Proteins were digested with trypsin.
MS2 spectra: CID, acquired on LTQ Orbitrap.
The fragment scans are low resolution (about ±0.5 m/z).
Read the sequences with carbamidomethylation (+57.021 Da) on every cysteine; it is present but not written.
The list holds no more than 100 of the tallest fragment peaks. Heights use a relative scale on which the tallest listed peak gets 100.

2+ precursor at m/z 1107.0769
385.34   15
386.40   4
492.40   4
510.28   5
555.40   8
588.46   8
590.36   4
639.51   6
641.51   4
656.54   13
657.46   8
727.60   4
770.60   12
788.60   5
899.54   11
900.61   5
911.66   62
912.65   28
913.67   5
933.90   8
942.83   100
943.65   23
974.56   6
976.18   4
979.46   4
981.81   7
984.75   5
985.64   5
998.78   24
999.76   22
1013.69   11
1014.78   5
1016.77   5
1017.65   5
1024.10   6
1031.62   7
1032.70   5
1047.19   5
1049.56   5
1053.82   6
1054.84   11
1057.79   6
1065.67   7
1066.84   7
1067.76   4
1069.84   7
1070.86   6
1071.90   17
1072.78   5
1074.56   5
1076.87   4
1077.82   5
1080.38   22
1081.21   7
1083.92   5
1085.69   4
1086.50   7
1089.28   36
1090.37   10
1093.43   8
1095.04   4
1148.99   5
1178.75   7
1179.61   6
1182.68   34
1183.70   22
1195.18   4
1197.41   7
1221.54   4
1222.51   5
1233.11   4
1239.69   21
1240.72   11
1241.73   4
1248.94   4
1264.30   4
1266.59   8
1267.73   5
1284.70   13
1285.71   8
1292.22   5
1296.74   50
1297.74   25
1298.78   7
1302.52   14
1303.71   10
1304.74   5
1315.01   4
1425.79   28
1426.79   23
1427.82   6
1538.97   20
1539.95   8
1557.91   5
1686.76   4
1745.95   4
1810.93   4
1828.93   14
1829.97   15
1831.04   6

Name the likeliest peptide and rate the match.
ESLPTFLEGGPSSPSATGLPLR (near certain)

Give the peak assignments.
385.34  y3
386.40  y3 iso1
510.28  b5-H2O
555.40  y5
639.51  y6-NH3
656.54  y6
727.60  y7
788.60  b7
899.54  b8-H2O
900.61  b8-H2O iso1
911.66  y9
912.65  y9 iso1
942.83  y19 2+
974.56  b9
1013.69  b10-H2O
1014.78  b10-H2O iso1
1031.62  b10
1032.70  b10 iso1
1085.69  y11
1182.68  y12
1183.70  y12 iso1
1239.69  y13
1240.72  y13 iso1
1284.70  b13-H2O
1285.71  b13-H2O iso1
1296.74  y14
1297.74  y14 iso1
1425.79  y15
1426.79  y15 iso1
1538.97  y16
1539.95  y16 iso1
1557.91  b16
1810.93  b19-H2O
1828.93  b19
1829.97  b19 iso1

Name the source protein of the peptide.
Serine/threonine-protein kinase LMTK1 (Aatk, Q80YE4), residues 1252 to 1273.

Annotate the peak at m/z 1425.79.
Ion y15 is the peak at m/z 1425.79: the last 15 residues (EGGPSSPSATGLPLR), charge 1+.